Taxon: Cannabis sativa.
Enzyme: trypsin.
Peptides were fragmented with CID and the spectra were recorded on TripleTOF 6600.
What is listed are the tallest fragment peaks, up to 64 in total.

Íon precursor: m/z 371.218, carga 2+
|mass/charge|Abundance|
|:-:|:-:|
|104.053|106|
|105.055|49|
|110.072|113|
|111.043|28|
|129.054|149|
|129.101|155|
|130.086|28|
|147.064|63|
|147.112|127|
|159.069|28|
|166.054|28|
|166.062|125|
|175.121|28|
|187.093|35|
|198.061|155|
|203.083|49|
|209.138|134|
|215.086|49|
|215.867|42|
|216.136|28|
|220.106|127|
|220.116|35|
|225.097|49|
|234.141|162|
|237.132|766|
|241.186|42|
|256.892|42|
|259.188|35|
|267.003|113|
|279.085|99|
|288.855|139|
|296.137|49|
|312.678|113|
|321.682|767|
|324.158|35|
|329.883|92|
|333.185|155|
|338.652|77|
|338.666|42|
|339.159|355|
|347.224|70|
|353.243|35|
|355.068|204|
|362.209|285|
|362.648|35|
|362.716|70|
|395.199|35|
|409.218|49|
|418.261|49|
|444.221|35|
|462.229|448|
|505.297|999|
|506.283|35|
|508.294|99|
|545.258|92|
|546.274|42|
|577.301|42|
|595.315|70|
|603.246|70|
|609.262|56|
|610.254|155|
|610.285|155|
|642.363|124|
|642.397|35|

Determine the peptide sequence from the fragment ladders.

Precursor: m/z 371.218; charge: 2+; neutral mass: 740.421 Da.

We read the y series from the C-terminus, starting from water plus a proton (19.018):
y1 147.112: +128.094 = K
y2 234.141: +87.029 = S
y3 347.224: +113.083 = L/I
y4 418.261: +71.037 = A
y5 505.297: +87.036 = S
y6 642.363: +137.066 = H
Delta (MH+ - last y): 99.07 = V

b ladder, read from the N-terminal end, beginning with a proton (1.007):
b2 237.132: +236.125 = maybe H + V; order not shown
b3 324.158: +87.026 = S
b4 395.199: +71.041 = A
b5 508.294: +113.095 = L/I
b6 595.315: +87.021 = S
Delta mass, final b ion to full peptide (MH+ minus water): 128.10 = K

This spectrum was matched to VHSAISK, which has a computed mass of 740.418 Da. The steps do not tell L from I, so the letters chosen there are not shown by the ladders.

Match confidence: 0.99
Annotation: y1 = 147.112; y2 = 234.141; y3 = 347.224; y4 = 418.261; y5 = 505.297; y6 = 642.363; y6^2 = 321.682; b2 = 237.132; b3 = 324.158; b4 = 395.199; b5 = 508.294; b6 = 595.315; y1-H2O = 129.101; y1-NH3 = 130.086; y2-H2O = 216.136; y6-H2O^2 = 312.678; b6-H2O = 577.301; a2 = 209.138; precursor-H2O^2 = 362.209; internal HS = 225.097; internal HSAI = 409.218; imm(H) = 110.072